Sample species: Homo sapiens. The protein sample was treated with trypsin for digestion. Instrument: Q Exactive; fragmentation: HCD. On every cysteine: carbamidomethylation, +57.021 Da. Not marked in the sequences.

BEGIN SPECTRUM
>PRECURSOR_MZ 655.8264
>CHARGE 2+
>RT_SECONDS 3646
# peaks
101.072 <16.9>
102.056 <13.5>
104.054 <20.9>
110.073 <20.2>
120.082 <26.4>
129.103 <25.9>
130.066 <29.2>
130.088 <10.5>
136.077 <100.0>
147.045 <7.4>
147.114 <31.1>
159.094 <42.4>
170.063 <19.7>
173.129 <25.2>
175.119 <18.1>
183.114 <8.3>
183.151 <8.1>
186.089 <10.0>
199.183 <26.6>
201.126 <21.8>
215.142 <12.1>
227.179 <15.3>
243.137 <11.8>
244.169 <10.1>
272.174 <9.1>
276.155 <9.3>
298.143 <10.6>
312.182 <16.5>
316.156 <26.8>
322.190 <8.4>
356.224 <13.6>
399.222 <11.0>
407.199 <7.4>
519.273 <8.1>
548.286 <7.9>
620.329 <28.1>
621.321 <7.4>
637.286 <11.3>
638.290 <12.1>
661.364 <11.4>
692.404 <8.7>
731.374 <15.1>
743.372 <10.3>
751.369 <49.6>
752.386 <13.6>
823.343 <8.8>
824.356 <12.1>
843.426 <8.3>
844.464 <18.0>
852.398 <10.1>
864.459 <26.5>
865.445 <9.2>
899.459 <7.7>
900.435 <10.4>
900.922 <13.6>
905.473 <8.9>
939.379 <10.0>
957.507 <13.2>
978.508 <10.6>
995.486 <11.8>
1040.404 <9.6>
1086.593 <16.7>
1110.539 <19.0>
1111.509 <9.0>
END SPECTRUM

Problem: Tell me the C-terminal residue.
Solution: Residue: arginine (R).

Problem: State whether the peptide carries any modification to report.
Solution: Modifications to report: none.

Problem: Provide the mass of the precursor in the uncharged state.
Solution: Applying (m/z − 1.00728) × 2 yields 1309.638 Da.

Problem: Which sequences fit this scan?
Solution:
1) VTDMLMTICAR [99%]

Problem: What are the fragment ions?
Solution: 175.119 (y1), 519.273 (y4), 620.329 (y5), 751.369 (y6), 864.459 (y7), 995.486 (y8), 1110.539 (y9), 201.126 (b2), 316.156 (b3), 905.473 (b8), 183.114 (b2-H2O), 298.143 (b3-H2O), 173.129 (a2), 104.054 (immonium M)

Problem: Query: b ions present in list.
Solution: b2, b3 and b8.

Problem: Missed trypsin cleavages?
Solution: None.